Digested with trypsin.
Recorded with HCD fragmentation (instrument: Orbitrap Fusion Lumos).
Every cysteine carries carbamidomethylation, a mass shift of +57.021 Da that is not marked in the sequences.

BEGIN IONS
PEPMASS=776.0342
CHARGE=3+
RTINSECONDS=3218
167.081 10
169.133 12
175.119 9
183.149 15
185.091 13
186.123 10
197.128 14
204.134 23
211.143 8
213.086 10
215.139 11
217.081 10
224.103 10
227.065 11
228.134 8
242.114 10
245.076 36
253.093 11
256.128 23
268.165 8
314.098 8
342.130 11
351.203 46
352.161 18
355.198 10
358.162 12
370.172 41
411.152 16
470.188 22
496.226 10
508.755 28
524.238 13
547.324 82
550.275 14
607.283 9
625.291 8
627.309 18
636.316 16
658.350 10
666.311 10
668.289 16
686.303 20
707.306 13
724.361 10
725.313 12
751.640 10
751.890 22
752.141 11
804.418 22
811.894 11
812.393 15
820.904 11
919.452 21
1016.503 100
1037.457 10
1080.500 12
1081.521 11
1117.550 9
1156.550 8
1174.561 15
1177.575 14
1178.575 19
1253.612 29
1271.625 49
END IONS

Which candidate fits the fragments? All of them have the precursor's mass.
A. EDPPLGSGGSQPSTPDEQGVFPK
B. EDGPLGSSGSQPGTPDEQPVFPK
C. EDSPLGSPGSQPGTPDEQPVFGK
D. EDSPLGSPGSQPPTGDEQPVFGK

Answer: C
Match counts for b and y ions: 8 for A, 1 for B, 14 for C and 11 for D.

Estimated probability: 0.99
Peak labels: internal SP-H2O = 167.081, internal PV-CO = 169.133, internal PL-CO = 183.149, internal SP = 185.091, y2-H2O = 186.123, internal PV = 197.128, y2 = 204.134, internal PL = 211.143, internal PD = 213.086, a2 = 217.081, internal GSP-H2O = 224.103, b2-H2O = 227.065, internal GSP = 242.114, b2 = 245.076, internal PGT = 256.128, internal PLG = 268.165, b3-H2O = 314.098, internal PDE = 342.130, y3 = 351.203, internal SPLG = 355.198, internal PGSQ = 370.172, b4-H2O = 411.152, internal PDEQ = 470.188, y9²⁺ = 508.755, b5-H2O = 524.238, y5 = 547.324, y10-H2O²⁺ = 550.275, y12-H2O²⁺ = 627.309, y12²⁺ = 636.316, y6-NH3 = 658.350, internal PDEQPV = 666.311, b7-H2O = 668.289, b7 = 686.303, y7 = 804.418, y16-H2O²⁺ = 811.894, y16-NH3²⁺ = 812.393, y16²⁺ = 820.904, y8 = 919.452, y9 = 1016.503, b11-H2O = 1037.457, y10 = 1117.550, y11 = 1174.561, y12-H2O = 1253.612, y12 = 1271.625